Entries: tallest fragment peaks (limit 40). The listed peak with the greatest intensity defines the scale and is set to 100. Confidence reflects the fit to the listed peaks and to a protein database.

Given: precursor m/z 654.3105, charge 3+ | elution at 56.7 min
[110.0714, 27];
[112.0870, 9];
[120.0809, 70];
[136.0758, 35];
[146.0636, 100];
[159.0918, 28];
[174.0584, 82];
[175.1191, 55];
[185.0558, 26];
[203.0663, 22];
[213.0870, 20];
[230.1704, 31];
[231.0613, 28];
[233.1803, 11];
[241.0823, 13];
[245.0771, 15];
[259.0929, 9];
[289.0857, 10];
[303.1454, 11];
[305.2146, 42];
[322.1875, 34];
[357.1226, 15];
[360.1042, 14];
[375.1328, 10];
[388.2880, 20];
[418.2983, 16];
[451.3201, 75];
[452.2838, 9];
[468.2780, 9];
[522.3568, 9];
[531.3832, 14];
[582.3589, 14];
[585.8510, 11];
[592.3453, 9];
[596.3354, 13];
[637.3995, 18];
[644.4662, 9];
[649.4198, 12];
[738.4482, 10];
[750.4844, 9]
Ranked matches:
1. (+42.01)-MDDEEETYRLWK(+304.21), 0.99
Molecular formula: C80[13C]7H130N18[15N]2O29S | Theoretical neutral mass: 1959.9209 Da | Error: -5.7 ppm | Intensity explained: 44% | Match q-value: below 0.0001 | Order not fixed by the main ion series: D3-E6, T7-R9
Matched peaks: 146.0636 is a1, 174.0584 is b1, 451.3201 is y1, 305.2146 is tag ion, 136.0758 is Y immonium, 159.0918 is W immonium, 637.3995 is y2, 360.1042 is internal DDE, 585.8510 is y6^2, 289.0857 is b2, 112.0870 is R-NH3 immonium, 750.4844 is y3

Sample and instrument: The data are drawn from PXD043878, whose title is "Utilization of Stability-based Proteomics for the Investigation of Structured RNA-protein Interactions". Sampled organism(s): Homo sapiens. Digestion protease: trypsin. The measurements used Orbitrap Exploris 480 as the mass spectrometer and HCD for fragmentation.